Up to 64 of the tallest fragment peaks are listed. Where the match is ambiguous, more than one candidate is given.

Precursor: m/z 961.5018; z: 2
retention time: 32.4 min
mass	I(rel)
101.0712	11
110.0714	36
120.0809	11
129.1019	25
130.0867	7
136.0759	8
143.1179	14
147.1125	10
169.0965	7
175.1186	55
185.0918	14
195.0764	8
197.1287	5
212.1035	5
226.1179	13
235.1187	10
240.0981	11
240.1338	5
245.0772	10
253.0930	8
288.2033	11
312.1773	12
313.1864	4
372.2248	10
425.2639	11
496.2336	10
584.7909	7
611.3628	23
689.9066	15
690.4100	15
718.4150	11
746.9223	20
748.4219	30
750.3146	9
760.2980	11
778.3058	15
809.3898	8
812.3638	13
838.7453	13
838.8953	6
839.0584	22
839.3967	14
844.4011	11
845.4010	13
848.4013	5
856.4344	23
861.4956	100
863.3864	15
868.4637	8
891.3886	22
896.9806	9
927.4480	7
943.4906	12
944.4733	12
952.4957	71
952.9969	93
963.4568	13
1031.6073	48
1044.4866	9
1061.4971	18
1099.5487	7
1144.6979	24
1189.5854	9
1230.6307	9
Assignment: EGGGEGGPHLAVLHSVLHR, high
Theoretical neutral mass: 1920.9918 Da; Bond coverage: 13 of 18; Neutral mass: 1920.989 Da
Peak labels: 175.1186 y1; 312.1773 y2; 425.2639 y3; 611.3628 y5; 748.4219 y6; 861.4956 y7; 1031.6073 y9; 1144.6979 y10; 689.9066 y12^2+; 718.4150 y13^2+; 746.9223 y14^2+; 868.4637 y17^2+; 896.9806 y18^2+; 778.3058 b9; 891.3886 b10; 1061.4971 b12; 760.2980 b9-H2O; 750.3146 a9; 952.4957 prec-H2O^2+; 952.9969 prec-NH3^2+; 212.1035 internal GGP; 235.1187 internal PH; 110.0714 H immonium; 690.4100 y12^2+ 13C

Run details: Sample organism: Homo sapiens. Fragmentation method: HCD.